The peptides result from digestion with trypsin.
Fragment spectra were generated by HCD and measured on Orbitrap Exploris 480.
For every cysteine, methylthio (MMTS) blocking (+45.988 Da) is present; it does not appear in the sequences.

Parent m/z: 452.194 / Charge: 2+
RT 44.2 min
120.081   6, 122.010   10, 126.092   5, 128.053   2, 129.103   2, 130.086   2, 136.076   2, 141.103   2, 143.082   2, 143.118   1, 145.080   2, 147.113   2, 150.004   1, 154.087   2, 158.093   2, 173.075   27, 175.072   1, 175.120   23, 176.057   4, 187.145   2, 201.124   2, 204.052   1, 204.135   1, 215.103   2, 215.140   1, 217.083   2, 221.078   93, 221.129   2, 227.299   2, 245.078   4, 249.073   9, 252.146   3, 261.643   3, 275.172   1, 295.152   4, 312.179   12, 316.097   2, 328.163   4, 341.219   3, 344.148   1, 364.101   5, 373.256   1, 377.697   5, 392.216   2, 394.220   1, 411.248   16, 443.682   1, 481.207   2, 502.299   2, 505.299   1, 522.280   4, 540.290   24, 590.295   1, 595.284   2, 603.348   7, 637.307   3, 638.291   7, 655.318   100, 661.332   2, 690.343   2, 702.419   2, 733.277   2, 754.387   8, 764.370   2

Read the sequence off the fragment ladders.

The precursor at m/z 452.194 with charge 2+ has a neutral mass of 902.373 Da.

Reading the y ions from the C-terminus, with water plus a proton (19.018) as the start:
y1 175.120: +156.102 = R
y2 312.179: +137.059 = H
y3 411.248: +99.069 = V
y4 540.290: +129.042 = E
y5 655.318: +115.028 = D
y6 754.387: +99.069 = V
From the end of the y ladder to the whole peptide (MH+): 148.99 = C(+45.99)

b ions in order from the N-terminus, measured from a proton (1.007):
b2 249.073: +248.066 = a mass that would fit C(+45.99) + V, or M(+15.99) + T
b3 364.101: +115.028 = D

The assignment is CVDEVHR, and calculation gives its mass as 902.374 Da.

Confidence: firm
Matched peaks: 175.120: y1+ +R, 312.179: y2+ +H, 411.248: y3+ +V, 540.290: y4+ +E, 655.318: y5+ +D, 328.163: y5++, 754.387: y6+ +V, 377.697: y6++, 249.073: b2+ +CV, 364.101: b3+ +D, 158.093: y1-NH3+, 295.152: y2-NH3+, 394.220: y3-NH3+, 522.280: y4-H2O+, 261.643: y4-H2O++, 637.307: y5-H2O+, 638.291: y5-NH3+, 122.010: a1+, 221.078: a2+, 443.682: p-NH3++, 215.103: internal-VD, 217.083: internal-DE-CO, 245.078: internal-DE, 344.148: internal-VDE, 481.207: internal-DEVH